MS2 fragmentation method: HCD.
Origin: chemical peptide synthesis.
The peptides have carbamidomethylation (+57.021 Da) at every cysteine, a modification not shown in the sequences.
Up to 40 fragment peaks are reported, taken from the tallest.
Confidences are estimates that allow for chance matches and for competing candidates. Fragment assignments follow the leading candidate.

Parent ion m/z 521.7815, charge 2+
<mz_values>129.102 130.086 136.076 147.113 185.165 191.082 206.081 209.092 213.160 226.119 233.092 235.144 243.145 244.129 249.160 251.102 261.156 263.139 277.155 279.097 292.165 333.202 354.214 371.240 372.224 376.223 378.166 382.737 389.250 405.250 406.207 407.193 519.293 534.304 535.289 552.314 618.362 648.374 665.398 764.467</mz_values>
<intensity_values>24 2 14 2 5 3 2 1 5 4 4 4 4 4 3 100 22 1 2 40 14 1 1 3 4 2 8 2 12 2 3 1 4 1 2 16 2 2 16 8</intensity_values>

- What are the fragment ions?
  147.113: y(1), 261.156: y(2), 389.250: y(3), 552.314: y(4), 665.398: y(5), 333.202: y(5)++, 764.467: y(6), 382.737: y(6)++, 279.097: b(2), 378.166: b(3), 129.102: y(1)-H2O, 130.086: y(1)-NH3, 243.145: y(2)-H2O, 244.129: y(2)-NH3, 371.240: y(3)-H2O, 372.224: y(3)-NH3, 534.304: y(4)-H2O, 535.289: y(4)-NH3, 648.374: y(5)-NH3, 251.102: a(2), 185.165: internal-VL-CO, 213.160: internal-VL, 235.144: internal-YV-CO, 249.160: internal-LY-CO, 263.139: internal-YV, 277.155: internal-LY, 292.165: internal-YK, 376.223: internal-YVL, 405.250: internal-LYK, 406.207: internal-YKN, 519.293: internal-LYKN, 136.076: imm(Y)

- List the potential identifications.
  DYVLYKNK [0.99]

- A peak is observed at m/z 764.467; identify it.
  The ion observed at m/z 764.467 is y(6). It represents the last 6 residues (VLYKNK), charge 1+.

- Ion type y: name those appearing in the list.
  y1, y2, y3, y4, y5 and y6.